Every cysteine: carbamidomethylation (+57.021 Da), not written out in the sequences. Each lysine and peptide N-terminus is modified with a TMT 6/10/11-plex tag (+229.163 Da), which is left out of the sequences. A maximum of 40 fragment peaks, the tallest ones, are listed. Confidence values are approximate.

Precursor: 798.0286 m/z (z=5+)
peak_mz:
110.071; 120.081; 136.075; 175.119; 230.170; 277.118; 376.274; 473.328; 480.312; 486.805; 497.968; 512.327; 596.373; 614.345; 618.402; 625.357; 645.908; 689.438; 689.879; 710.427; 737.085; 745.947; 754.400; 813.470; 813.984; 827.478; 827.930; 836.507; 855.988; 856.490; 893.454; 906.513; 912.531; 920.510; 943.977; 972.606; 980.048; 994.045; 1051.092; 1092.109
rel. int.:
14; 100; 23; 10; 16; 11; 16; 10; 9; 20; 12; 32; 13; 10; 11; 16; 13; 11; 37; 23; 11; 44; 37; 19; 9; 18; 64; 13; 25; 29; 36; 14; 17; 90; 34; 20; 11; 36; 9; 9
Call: HLWKPAVEAYGEFLTMFEENYPETLKR - near certain, 99%
Mods: only the fixed ones; Chemical formula: C178[13C]12H284N39[15N]3O49S; Calculated mass: 3985.1057 Da; Error: +0.2 ppm; Intensity explained: 82%; Backbone bonds with an ion: 18 of 26; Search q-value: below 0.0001; Source protein: SEC14-like protein 2 (Sec14l2, Q99J08); Organism: Mus musculus; Observed mass: 3985.107 Da
Peak assignments: 120.081 (imm(F)); 920.510 (b12 2+); 827.930 (y11 2+); 745.947 (b9 2+); 754.400 (y10 2+); 689.879 (y9 2+); 994.045 (b13 2+); 893.454 (y12 2+); 943.977 (y13 2+); 512.327 (b4 2+); 856.490 (b11 2+ isotope); 855.988 (b11 2+); 710.427 (b8 2+); 136.075 (imm(Y)); 486.805 (y6 2+); 972.606 (y6); 827.478 (b10 2+); 230.170 (whole tag); 625.357 (y8 2+); 110.071 (imm(H)); 596.373 (b6 2+); 645.908 (b7 2+); 277.118 (int EF); 175.119 (y1); 480.312 (b2); 1092.109 (b15-H2O 2+)

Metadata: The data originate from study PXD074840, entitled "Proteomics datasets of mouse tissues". Species of origin: Mus musculus. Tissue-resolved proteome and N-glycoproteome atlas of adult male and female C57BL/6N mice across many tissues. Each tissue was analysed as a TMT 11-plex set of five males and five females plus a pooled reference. Experimental condition: strain: C57BL/6N; sex: male and female mixed in TMT set. Protease for the digest: trypsin. MS2 spectra: HCD, acquired on Orbitrap Exploris 240.